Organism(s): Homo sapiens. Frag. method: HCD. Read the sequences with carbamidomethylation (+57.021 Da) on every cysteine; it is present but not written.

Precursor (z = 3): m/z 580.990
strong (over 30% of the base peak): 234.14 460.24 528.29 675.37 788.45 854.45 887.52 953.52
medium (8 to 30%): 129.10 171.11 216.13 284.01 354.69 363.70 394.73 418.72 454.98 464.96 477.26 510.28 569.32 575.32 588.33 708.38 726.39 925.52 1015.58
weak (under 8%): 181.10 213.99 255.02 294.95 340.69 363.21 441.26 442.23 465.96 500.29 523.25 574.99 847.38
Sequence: RNLGSPTQVISKPESK
Certainty: 0.99
Modifications: none
Bond coverage: 9 of 15
From protein: TERF1-interacting nuclear factor 2 (TINF2, Q9BSI4)
Fragment annotation: 129.10 [y1-H2O+], 171.11 [int. LG], 216.13 [y2-H2O+], 234.14 [y2+], 354.69 [b7-H2O++], 363.70 [b7++], 394.73 [y7++], 418.72 [b8-H2O++], 441.26 [b4+], 442.23 [y4-H2O+], 460.24 [y4+], 477.26 [b9++], 510.28 [b5-H2O+], 528.29 [b5+], 574.99 [precursor-H2O+++], 575.32 [precursor-NH3+++], 588.33 [y5+], 675.37 [y6+], 708.38 [b7-H2O+], 726.39 [b7+], 788.45 [y7+], 854.45 [b8+], 887.52 [y8+], 925.52 [a9+], 953.52 [b9+], 1015.58 [y9+]